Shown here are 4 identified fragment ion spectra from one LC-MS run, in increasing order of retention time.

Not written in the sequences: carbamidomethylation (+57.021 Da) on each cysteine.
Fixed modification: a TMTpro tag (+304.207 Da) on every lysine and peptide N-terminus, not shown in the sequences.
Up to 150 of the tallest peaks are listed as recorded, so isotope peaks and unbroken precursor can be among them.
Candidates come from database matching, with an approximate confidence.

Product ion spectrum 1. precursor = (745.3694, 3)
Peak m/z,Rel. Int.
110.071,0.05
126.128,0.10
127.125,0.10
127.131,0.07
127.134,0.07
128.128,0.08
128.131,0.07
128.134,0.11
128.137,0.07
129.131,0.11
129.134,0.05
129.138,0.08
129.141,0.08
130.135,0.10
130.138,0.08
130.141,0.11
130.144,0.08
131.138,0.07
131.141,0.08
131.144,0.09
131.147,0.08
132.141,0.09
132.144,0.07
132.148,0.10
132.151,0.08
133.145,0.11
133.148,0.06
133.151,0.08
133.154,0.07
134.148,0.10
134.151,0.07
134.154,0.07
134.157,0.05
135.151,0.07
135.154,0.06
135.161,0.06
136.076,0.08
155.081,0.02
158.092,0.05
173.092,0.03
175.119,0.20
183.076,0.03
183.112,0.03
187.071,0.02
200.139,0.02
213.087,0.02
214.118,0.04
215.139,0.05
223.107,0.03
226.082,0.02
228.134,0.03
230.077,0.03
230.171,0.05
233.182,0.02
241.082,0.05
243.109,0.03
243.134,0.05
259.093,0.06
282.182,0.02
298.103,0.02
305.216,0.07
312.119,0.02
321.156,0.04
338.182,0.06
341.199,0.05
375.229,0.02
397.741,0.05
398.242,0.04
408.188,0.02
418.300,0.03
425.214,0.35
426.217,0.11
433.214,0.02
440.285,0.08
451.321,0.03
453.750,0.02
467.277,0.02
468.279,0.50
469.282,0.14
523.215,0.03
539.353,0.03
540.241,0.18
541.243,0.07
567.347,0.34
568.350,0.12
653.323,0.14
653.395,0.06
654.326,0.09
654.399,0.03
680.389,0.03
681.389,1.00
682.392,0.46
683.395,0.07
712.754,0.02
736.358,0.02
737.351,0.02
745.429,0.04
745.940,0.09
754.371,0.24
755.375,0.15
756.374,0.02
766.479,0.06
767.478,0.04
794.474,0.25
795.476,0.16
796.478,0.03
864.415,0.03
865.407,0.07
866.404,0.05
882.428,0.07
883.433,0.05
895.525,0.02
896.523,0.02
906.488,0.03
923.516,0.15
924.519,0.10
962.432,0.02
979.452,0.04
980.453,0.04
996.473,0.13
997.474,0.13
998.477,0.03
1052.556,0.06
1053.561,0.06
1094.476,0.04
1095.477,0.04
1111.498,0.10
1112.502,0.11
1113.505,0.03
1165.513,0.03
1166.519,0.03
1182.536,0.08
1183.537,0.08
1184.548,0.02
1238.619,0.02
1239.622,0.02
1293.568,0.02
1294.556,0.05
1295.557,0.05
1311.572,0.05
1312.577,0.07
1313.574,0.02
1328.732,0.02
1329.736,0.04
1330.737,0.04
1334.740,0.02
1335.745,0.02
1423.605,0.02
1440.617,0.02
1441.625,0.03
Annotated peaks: 175.119 is y1, 338.182 is y2, 425.214 is y3, 540.241 is y4, 653.323 is y5, 754.371 is y6, 882.428 is y7, 996.473 is y8, 1111.498 is y9, 1182.536 is y10, 1311.572 is y11, 1440.617 is y12, 468.279 is b1, 567.347 is b2, 681.389 is b3, 794.474 is b4, 923.516 is b5, 1052.556 is b6, 1238.619 is b8, 158.092 is y1-NH3, 321.156 is y2-NH3, 408.188 is y3-NH3, 523.215 is y4-NH3, 736.358 is y6-H2O, 737.351 is y6-NH3, 864.415 is y7-H2O, 865.407 is y7-NH3, 979.452 is y8-NH3, 1094.476 is y9-NH3, 1165.513 is y10-NH3, 1293.568 is y11-H2O, 1294.556 is y11-NH3, 1423.605 is y12-NH3, 906.488 is b5-NH3, 440.285 is a1, 539.353 is a2, 653.395 is a3, 766.479 is a4, 895.525 is a5, 187.071 is internal AD, 200.139 is internal NL-CO, 214.118 is internal VN, 215.139 is internal TL, 228.134 is internal NL, 230.077 is internal DN, 241.082 is internal EE-H2O, 243.109 is internal NQ, 243.134 is internal LE, 259.093 is internal EE, 136.076 is immonium Y, 305.216 is whole tag, 126.128 is reporter ion, 127.125 is reporter ion, 127.131 is reporter ion, 127.134 is reporter ion, 128.128 is reporter ion, 128.131 is reporter ion, 128.134 is reporter ion, 128.137 is reporter ion, 129.131 is reporter ion, 129.134 is reporter ion, 129.138 is reporter ion, 129.141 is reporter ion, 130.135 is reporter ion, 130.138 is reporter ion, 130.141 is reporter ion, 130.144 is reporter ion, 131.138 is reporter ion, 131.141 is reporter ion, 131.144 is reporter ion, 131.147 is reporter ion, 132.141 is reporter ion, 132.144 is reporter ion, 132.148 is reporter ion, 132.151 is reporter ion, 133.145 is reporter ion, 133.148 is reporter ion, 133.151 is reporter ion, 133.154 is reporter ion, 134.148 is reporter ion, 134.151 is reporter ion, 134.154 is reporter ion, 134.157 is reporter ion, 135.151 is reporter ion, 135.154 is reporter ion, 135.161 is reporter ion, 426.217 is y3 isotope, 469.282 is b1 isotope, 541.243 is y4 isotope, 568.350 is b2 isotope, 654.326 is y5 isotope, 654.399 is a3 isotope, 682.392 is b3 isotope, 683.395 is b3 2nd isotope, 755.375 is y6 isotope, 756.374 is y6 2nd isotope, 767.478 is a4 isotope, 795.476 is b4 isotope, 796.478 is b4 2nd isotope, 866.404 is y7-NH3 isotope, 883.433 is y7 isotope, 896.523 is a5 isotope, 924.519 is b5 isotope, 980.453 is y8-NH3 isotope, 997.474 is y8 isotope, 998.477 is y8 2nd isotope, 1053.561 is b6 isotope, 1095.477 is y9-NH3 isotope, 1112.502 is y9 isotope, 1113.505 is y9 2nd isotope, 1166.519 is y10-NH3 isotope, 1183.537 is y10 isotope, 1184.548 is y10 2nd isotope, 1239.622 is b8 isotope, 1295.557 is y11-NH3 isotope, 1312.577 is y11 isotope, 1313.574 is y11 2nd isotope, 1441.625 is y12 isotope
Candidate sequences:
1. YVNLEEADNQTLDSYR (0.99)
Mass error: +1.8 ppm
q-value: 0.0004
Protein: Dual specificity protein kinase TTK (TTK, P33981)
Taxon: Homo sapiens
Neutral mass: 2233.086 Da
Residues whose order the peaks leave open: none

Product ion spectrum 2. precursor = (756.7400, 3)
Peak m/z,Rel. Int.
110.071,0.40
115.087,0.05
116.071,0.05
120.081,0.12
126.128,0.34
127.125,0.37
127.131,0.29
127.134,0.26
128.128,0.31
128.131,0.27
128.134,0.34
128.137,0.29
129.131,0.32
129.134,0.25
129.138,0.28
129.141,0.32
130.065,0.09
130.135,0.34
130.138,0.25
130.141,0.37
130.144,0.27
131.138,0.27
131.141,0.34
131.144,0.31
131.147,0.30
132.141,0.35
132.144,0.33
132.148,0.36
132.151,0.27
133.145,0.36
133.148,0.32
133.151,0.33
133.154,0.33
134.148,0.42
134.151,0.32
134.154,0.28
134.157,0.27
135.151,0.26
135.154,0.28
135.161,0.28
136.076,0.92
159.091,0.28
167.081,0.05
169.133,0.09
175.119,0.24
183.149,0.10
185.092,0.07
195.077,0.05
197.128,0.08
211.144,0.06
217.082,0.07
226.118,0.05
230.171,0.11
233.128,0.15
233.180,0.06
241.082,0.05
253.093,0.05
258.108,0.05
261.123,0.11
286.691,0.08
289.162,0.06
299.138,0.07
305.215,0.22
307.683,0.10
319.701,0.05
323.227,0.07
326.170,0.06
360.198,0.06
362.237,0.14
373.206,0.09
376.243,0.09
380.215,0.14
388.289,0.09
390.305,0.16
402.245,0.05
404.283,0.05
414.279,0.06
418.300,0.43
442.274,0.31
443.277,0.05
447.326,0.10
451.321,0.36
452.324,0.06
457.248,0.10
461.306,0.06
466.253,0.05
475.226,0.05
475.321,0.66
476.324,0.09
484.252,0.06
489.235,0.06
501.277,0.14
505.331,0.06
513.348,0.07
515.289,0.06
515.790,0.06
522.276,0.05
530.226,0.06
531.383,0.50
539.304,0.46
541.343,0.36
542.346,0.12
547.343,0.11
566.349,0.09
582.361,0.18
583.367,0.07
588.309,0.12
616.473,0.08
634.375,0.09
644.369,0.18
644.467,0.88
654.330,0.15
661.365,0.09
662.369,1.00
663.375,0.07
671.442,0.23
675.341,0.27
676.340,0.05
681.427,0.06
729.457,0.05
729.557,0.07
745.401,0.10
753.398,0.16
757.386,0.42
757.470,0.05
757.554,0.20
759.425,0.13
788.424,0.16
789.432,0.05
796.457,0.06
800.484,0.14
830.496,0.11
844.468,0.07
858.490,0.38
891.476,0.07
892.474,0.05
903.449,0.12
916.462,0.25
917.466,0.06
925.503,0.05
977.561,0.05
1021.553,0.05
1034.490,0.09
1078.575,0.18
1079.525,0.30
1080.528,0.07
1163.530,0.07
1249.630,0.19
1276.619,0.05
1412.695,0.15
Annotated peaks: 451.321 is y1, 582.361 is y2, 681.427 is y3, 796.457 is y4, 925.503 is y5, 442.274 is b1, 541.343 is b2, 319.701 is b3^2, 376.243 is b4^2, 515.289 is b6^2, 414.279 is a1, 513.348 is a2, 489.235 is internal PLYD, 530.226 is internal WEDV, 110.071 is immonium H, 136.076 is immonium Y, 159.091 is immonium W, 305.215 is whole tag, 126.128 is reporter ion, 127.125 is reporter ion, 127.131 is reporter ion, 127.134 is reporter ion, 128.128 is reporter ion, 128.131 is reporter ion, 128.134 is reporter ion, 128.137 is reporter ion, 129.131 is reporter ion, 129.134 is reporter ion, 129.138 is reporter ion, 129.141 is reporter ion, 130.135 is reporter ion, 130.138 is reporter ion, 130.141 is reporter ion, 130.144 is reporter ion, 131.138 is reporter ion, 131.141 is reporter ion, 131.144 is reporter ion, 131.147 is reporter ion, 132.141 is reporter ion, 132.144 is reporter ion, 132.148 is reporter ion, 132.151 is reporter ion, 133.145 is reporter ion, 133.148 is reporter ion, 133.151 is reporter ion, 133.154 is reporter ion, 134.148 is reporter ion, 134.151 is reporter ion, 134.154 is reporter ion, 134.157 is reporter ion, 135.151 is reporter ion, 135.154 is reporter ion, 135.161 is reporter ion, 443.277 is b1 isotope, 452.324 is y1 isotope, 515.790 is b6^2 isotope, 542.346 is b2 isotope, 583.367 is y2 isotope
Candidate sequences:
1. HVPLYDQWEDVMK (0.99)
Mass error: +3.3 ppm
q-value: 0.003
Protein: Lethal(3)malignant brain tumor-like protein 2 (L3MBTL2, Q969R5)
Taxon: Homo sapiens
Neutral mass: 2267.198 Da
Residues whose order the peaks leave open: Y5-D6, Q7-W8

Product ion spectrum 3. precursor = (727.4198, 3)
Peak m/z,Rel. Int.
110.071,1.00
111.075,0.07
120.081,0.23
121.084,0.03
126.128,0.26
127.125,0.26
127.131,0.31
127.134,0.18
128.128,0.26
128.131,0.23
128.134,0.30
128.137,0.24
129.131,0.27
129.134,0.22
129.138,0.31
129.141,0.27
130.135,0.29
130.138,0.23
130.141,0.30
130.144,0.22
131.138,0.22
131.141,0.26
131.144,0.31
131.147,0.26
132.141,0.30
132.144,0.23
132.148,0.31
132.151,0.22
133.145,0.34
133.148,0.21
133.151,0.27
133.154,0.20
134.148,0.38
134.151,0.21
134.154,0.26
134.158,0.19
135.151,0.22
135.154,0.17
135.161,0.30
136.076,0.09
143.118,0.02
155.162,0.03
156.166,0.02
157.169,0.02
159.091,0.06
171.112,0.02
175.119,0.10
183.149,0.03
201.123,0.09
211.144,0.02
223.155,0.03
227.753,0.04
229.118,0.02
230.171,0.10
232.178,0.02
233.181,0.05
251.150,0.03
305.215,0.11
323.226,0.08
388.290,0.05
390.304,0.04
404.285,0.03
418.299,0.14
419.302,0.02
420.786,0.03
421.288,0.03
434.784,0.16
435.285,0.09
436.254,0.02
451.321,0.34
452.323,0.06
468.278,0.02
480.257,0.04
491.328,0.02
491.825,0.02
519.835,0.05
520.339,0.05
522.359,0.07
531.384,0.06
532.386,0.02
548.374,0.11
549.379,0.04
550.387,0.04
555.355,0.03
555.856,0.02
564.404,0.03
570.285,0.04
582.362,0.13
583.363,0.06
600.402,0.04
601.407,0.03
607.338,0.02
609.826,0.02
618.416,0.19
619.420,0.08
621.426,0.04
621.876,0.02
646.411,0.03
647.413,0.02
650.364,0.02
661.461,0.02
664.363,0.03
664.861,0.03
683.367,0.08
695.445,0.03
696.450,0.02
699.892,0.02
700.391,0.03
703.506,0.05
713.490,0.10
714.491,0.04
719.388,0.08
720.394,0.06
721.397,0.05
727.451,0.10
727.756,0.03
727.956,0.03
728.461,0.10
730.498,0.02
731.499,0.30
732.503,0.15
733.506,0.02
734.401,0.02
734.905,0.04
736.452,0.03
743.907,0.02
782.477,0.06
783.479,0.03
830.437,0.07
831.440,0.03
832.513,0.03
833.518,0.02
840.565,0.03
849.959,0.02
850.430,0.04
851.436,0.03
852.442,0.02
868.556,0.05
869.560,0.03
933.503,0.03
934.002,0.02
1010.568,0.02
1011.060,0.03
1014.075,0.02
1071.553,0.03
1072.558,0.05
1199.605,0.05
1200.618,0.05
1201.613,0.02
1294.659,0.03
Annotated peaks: 451.321 is y1, 582.362 is y2, 695.445 is y3, 782.477 is y4, 1071.553 is y6, 1199.605 is y8, 418.299 is b1, 531.384 is b2, 618.416 is b3, 731.499 is b4, 868.556 is b5, 434.784 is b5^2, 491.328 is b6^2, 519.835 is b7^2, 555.355 is b8^2, 699.892 is b10^2, 600.402 is b3-H2O, 713.490 is b4-H2O, 734.401 is b11-H2O^2, 390.304 is a1, 703.506 is a4, 840.565 is a5, 143.118 is internal IG-CO, 171.112 is internal IG, 201.123 is internal LS, 223.155 is internal LH-CO, 251.150 is internal LH, 110.071 is immonium H, 305.215 is whole tag, 126.128 is reporter ion, 127.125 is reporter ion, 127.131 is reporter ion, 127.134 is reporter ion, 128.128 is reporter ion, 128.131 is reporter ion, 128.134 is reporter ion, 128.137 is reporter ion, 129.131 is reporter ion, 129.134 is reporter ion, 129.138 is reporter ion, 129.141 is reporter ion, 130.135 is reporter ion, 130.138 is reporter ion, 130.141 is reporter ion, 130.144 is reporter ion, 131.138 is reporter ion, 131.141 is reporter ion, 131.144 is reporter ion, 131.147 is reporter ion, 132.141 is reporter ion, 132.144 is reporter ion, 132.148 is reporter ion, 132.151 is reporter ion, 133.145 is reporter ion, 133.148 is reporter ion, 133.151 is reporter ion, 133.154 is reporter ion, 134.148 is reporter ion, 134.151 is reporter ion, 134.154 is reporter ion, 134.158 is reporter ion, 135.151 is reporter ion, 135.154 is reporter ion, 135.161 is reporter ion, 111.075 is immonium H isotope, 419.302 is b1 isotope, 435.285 is b5^2 isotope, 452.323 is y1 isotope, 491.825 is b6^2 isotope, 520.339 is b7^2 isotope, 532.386 is b2 isotope, 555.856 is b8^2 isotope, 583.363 is y2 isotope, 601.407 is b3-H2O isotope, 619.420 is b3 isotope, 696.450 is y3 isotope, 700.391 is b10^2 isotope, 714.491 is b4-H2O isotope, 732.503 is b4 isotope, 733.506 is b4 2nd isotope, 734.905 is b11-H2O^2 isotope, 783.479 is y4 isotope, 869.560 is b5 isotope, 1200.618 is y8 isotope, 1201.613 is y8 2nd isotope
Candidate sequences:
1. LLSLHIGACESIMK (0.99)
Mass error: +1.0 ppm
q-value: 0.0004
Protein: Vacuolar protein sorting-associated protein 33B (VPS33B, Q9H267)
Taxon: Homo sapiens
Neutral mass: 2179.238 Da
Residues whose order the peaks leave open: C9-E10

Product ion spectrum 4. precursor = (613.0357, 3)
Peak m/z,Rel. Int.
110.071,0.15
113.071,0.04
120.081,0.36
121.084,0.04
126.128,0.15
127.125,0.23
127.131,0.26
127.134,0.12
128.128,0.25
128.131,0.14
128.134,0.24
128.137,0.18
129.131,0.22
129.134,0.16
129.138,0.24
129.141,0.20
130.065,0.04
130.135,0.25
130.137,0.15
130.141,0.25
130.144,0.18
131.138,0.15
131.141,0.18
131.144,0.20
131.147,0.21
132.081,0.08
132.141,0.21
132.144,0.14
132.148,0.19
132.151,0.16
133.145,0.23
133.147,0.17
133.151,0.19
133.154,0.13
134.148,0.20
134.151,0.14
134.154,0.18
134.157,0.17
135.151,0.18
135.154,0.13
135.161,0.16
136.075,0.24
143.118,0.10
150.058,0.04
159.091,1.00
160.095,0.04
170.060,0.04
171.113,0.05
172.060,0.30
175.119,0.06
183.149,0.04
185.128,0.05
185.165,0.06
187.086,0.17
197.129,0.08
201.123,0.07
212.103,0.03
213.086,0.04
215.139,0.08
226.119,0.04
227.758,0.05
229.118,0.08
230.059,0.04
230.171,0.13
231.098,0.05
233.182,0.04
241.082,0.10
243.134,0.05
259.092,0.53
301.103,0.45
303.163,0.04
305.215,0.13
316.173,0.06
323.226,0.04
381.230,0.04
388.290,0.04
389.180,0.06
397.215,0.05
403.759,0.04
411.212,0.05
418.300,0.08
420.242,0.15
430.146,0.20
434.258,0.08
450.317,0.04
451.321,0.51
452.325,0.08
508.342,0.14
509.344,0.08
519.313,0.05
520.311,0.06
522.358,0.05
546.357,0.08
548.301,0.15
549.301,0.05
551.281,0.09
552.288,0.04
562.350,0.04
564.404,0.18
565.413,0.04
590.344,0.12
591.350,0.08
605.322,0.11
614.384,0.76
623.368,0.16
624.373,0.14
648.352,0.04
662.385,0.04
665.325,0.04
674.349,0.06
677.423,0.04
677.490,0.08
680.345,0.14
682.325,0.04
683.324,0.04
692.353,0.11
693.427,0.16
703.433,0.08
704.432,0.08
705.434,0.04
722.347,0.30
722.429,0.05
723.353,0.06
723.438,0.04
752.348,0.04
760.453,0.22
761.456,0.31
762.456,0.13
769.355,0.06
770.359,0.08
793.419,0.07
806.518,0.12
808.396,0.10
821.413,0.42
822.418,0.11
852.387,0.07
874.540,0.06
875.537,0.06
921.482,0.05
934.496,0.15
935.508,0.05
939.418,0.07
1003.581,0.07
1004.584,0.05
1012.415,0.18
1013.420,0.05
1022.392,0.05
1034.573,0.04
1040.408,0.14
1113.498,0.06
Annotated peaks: 451.321 is y1, 508.342 is y2, 623.368 is y3, 722.429 is y4, 519.313 is b2, 590.344 is b3, 703.433 is b4, 760.453 is b5, 704.432 is y4-H2O, 562.350 is a3, 305.215 is whole tag, 126.128 is reporter ion, 127.125 is reporter ion, 127.131 is reporter ion, 127.134 is reporter ion, 128.128 is reporter ion, 128.131 is reporter ion, 128.134 is reporter ion, 128.137 is reporter ion, 129.131 is reporter ion, 129.134 is reporter ion, 129.138 is reporter ion, 129.141 is reporter ion, 130.135 is reporter ion, 130.137 is reporter ion, 130.141 is reporter ion, 130.144 is reporter ion, 131.138 is reporter ion, 131.141 is reporter ion, 131.144 is reporter ion, 131.147 is reporter ion, 132.141 is reporter ion, 132.144 is reporter ion, 132.148 is reporter ion, 132.151 is reporter ion, 133.145 is reporter ion, 133.147 is reporter ion, 133.151 is reporter ion, 133.154 is reporter ion, 134.148 is reporter ion, 134.151 is reporter ion, 134.154 is reporter ion, 134.157 is reporter ion, 135.151 is reporter ion, 135.154 is reporter ion, 135.161 is reporter ion, 452.325 is y1 isotope, 509.344 is y2 isotope, 591.350 is b3 isotope, 705.434 is y4-H2O isotope, 723.438 is y4 isotope
Candidate sequences:
1. VDAIGLELVDGK (0.90)
Mass error: -0.0 ppm
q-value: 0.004
Protein: Laminin subunit alpha-1 (LAMA1, P25391)
Taxon: Homo sapiens
Neutral mass: 1836.085 Da
Residues whose order the peaks leave open: V1-D2, L6-L8

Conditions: The sample was sourced from Homo sapiens. The sample: material: cells. The proteins underwent trypsin digestion. Fragmented using HCD.